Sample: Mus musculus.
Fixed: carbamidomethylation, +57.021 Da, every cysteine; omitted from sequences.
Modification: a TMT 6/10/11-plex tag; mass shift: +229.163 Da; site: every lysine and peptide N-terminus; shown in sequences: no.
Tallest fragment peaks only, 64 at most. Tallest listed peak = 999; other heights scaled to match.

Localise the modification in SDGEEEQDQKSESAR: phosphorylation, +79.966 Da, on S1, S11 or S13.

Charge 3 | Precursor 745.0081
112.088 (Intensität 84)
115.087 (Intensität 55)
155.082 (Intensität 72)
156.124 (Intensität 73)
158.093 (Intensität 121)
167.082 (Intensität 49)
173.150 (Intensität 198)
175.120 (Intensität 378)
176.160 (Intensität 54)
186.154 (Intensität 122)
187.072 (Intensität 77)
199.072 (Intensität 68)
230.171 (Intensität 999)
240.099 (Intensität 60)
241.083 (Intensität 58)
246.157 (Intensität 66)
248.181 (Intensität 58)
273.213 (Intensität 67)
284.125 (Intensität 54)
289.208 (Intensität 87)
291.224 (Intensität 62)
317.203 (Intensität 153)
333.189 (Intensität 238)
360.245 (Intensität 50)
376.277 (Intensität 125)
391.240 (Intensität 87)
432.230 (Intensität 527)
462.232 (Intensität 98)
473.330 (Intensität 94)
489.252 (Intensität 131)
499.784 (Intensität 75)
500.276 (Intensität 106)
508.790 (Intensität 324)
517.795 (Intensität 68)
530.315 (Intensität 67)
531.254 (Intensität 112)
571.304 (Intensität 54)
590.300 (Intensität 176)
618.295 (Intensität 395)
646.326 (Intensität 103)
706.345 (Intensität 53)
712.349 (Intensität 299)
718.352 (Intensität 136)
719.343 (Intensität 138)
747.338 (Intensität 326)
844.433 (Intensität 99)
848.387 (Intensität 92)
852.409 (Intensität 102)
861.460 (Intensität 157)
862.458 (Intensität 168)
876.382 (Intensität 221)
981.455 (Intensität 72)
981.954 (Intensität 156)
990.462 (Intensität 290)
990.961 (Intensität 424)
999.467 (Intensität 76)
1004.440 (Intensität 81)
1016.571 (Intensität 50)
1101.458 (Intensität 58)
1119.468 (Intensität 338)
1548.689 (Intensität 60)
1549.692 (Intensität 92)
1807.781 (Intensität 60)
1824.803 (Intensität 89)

ion(s): y3+ at 333.189 and y4+ at 462.232 | fits: S11 | does not fit: S13. It is S11, and not S1, that fits b2+ at 432.230, b4+ at 618.295 and b8+ at 1119.468. S11 carries the modification: SDGEEEQDQKS[Phospho]ESAR.

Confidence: 0.99
Fragment assignments:
y1+	175.120
y2+	246.157
y3+	333.189
y4+	462.232
b1+	317.203
b2+	432.230
b3+	489.252
b4+	618.295
b5+	747.338
b6+	876.382
b7+	1004.440
b8+	1119.468
y1-NH3+	158.093
y5-H3PO4+	531.254
y7-H3PO4+	1016.571
y7-H3PO4++	508.790
y13-H3PO4++	852.409
b8-H2O+	1101.458
a1+	289.208
a4+	590.300
a5+	719.343
a6+	848.387
precursor-H3PO4+++	712.349
int(GE)	187.072
immonium R-NH3	112.088
cleaved tag	230.171